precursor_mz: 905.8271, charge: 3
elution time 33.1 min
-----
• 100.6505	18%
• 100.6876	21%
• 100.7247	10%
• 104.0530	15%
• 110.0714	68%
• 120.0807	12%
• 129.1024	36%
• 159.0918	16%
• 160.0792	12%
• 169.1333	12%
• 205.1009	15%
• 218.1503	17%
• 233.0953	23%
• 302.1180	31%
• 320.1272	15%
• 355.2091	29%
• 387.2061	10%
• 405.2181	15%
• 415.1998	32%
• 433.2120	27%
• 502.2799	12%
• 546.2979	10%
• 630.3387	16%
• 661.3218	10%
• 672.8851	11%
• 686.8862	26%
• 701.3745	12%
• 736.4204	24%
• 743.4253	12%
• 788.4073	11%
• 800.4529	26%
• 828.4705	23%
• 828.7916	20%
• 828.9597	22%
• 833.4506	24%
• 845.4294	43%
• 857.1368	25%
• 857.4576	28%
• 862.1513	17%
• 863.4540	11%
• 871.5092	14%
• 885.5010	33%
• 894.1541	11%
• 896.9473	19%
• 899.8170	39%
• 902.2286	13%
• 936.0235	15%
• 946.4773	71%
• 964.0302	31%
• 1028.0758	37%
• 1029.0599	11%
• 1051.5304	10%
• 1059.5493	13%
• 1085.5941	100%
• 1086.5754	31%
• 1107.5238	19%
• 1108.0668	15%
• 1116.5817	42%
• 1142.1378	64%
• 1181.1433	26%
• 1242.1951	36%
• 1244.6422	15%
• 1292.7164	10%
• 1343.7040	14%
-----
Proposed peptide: MTSLIDKNTRLVVQGITGSAGAFHAK, near certain
Mods: none; Molecular formula: C118H199N35O36S; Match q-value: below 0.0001; From protein: Succinate--CoA ligase [ADP-forming] subunit alpha (sucD, B2UMH4); Protein positions: 1-26; Residues whose order the peaks leave open: N8-V12, G21-A22, A25-K26
Matched peaks:
-----
• 100.6505	18% "?"
• 100.6876	21% "?"
• 100.7247	10% "?"
• 104.0530	15% "Imm-M"
• 110.0714	68% "Imm-H"
• 120.0807	12% "Imm-F"
• 129.1024	36% "y1-H2O"
• 159.0918	16% "?"
• 160.0792	12% "?"
• 169.1333	12% "?"
• 205.1009	15% "a2"
• 218.1503	17% "y2"
• 233.0953	23% "b2"
• 302.1180	31% "b3-H2O"
• 320.1272	15% "b3"
• 355.2091	29% "y3"
• 387.2061	10% "?"
• 405.2181	15% "a4"
• 415.1998	32% "b4-H2O"
• 433.2120	27% "b4"
• 502.2799	12% "y4"
• 546.2979	10% "b5"
• 630.3387	16% "y6"
• 661.3218	10% "b6"
• 672.8851	11% "?"
• 686.8862	26% "b12^2"
• 701.3745	12% "y7"
• 736.4204	24% "b13^2"
• 743.4253	12% "?"
• 788.4073	11% "y8"
• 800.4529	26% "b14^2"
• 828.4705	23% "?"
• 828.7916	20% "?"
• 828.9597	22% "b15^2"
• 833.4506	24% "?"
• 845.4294	43% "y9"
• 857.1368	25% "?"
• 857.4576	28% "?"
• 862.1513	17% "y25^3"
• 863.4540	11% "?"
• 871.5092	14% "?"
• 885.5010	33% "b16^2"
• 894.1541	11% "?"
• 896.9473	19% "?"
• 899.8170	39% "prec-H2O^3"
• 902.2286	13% "?"
• 936.0235	15% "b17^2"
• 946.4773	71% "y10"
• 964.0302	31% "y19^2"
• 1028.0758	37% "y20^2"
• 1029.0599	11% "?"
• 1051.5304	10% "?"
• 1059.5493	13% "y11"
• 1085.5941	100% "y21^2"
• 1086.5754	31% "?"
• 1107.5238	19% "?"
• 1108.0668	15% "?"
• 1116.5817	42% "y12"
• 1142.1378	64% "y22^2"
• 1181.1433	26% "b23^2"
• 1242.1951	36% "y24^2"
• 1244.6422	15% "y13"
• 1292.7164	10% "y25^2"
• 1343.7040	14% "y14"
-----

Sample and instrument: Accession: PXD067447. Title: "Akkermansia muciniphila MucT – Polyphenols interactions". Sample source (organism): Akkermansia muciniphila ATCC BAA-835. Conditions of this sample: strain: MucT (ATCC BAA-835); material: cells; medium: basal medium; treatment: vehicle control; time: 12 h. Digestion enzyme: trypsin. Mass spectrometer: Orbitrap Exploris 480. Fragmentation method: HCD.